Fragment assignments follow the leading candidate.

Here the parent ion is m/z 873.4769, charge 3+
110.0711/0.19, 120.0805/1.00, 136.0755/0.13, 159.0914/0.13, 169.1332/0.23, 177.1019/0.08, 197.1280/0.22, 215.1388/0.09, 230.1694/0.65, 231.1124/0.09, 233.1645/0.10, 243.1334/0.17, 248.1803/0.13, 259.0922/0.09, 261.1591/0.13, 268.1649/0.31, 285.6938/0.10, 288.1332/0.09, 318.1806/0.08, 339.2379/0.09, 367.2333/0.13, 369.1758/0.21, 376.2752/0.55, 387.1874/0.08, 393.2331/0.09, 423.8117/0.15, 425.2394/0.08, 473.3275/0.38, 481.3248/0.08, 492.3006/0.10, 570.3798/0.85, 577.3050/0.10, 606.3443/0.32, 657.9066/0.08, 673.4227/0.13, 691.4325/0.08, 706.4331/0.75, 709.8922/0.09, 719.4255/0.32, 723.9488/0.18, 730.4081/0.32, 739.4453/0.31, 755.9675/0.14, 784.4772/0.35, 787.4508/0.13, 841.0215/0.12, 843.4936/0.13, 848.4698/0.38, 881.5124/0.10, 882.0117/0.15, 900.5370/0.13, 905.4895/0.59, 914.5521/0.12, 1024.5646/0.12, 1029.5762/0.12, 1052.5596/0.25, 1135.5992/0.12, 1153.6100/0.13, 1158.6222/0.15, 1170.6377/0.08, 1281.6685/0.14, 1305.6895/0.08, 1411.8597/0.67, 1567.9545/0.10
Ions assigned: y1 at 376.2752 | y2 at 473.3275 | y3 at 570.3798 | y3^2 at 285.6938 | y4 at 730.4081 | y5 at 843.4936 | b5 at 787.4508 | b6 at 900.5370 | b7 at 1029.5762 | b8 at 1158.6222 | b9 at 1305.6895 | b10^2 at 709.8922 | F immonium at 120.0805 | intact tag at 230.1694
Putative IDs:
1. TDVNK(tmt)IEEFLEEVLC(cam)PPK(tmt), 99%
Theoretical neutral mass: 2617.4079 Da
Precursor mass error: +0.4 ppm
Explained intensity: 34%
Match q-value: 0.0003
Precursor neutral mass: 2617.409 Da

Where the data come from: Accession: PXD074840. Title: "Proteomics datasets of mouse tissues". The sample was obtained from Mus musculus. The sample: strain: C57BL/6N; sex: male and female mixed in TMT set. The proteins underwent trypsin digestion. Fragmentation by HCD; spectra measured on Orbitrap Exploris 240.